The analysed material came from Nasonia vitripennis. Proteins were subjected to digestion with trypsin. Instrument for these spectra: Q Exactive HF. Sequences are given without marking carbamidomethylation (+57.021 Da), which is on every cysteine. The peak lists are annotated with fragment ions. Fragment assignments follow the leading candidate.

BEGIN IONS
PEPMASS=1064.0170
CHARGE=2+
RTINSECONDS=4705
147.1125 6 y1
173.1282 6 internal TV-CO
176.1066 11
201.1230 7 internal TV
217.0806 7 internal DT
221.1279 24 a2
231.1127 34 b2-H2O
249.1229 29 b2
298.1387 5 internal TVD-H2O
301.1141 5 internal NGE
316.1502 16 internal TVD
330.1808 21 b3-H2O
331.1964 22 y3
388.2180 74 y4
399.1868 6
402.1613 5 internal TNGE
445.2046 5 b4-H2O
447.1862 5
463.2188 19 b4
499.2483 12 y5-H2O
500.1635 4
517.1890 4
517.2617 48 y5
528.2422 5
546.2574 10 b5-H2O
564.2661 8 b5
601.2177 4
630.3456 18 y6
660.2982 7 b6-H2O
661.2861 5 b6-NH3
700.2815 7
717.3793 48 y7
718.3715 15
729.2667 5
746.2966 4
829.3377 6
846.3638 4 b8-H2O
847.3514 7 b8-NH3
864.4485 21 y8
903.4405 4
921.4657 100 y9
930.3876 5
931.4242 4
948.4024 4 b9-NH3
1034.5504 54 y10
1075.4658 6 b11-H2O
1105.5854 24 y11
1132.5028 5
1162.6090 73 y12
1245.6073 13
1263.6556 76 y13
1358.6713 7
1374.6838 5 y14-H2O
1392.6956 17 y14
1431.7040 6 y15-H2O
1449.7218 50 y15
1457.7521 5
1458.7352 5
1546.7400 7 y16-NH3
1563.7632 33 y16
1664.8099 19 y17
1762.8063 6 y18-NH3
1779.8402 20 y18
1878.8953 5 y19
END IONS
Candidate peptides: {"FTVDTNGETGALGFSIEGPSK": 0.99}
Calculated mass: 2126.0168 Da
Share of listed intensity explained: 89%
Bonds covered: 18 of 20
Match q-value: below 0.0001
Precursor neutral mass: 2126.019 Da
Order taken from the database: F1-T2, P19-S20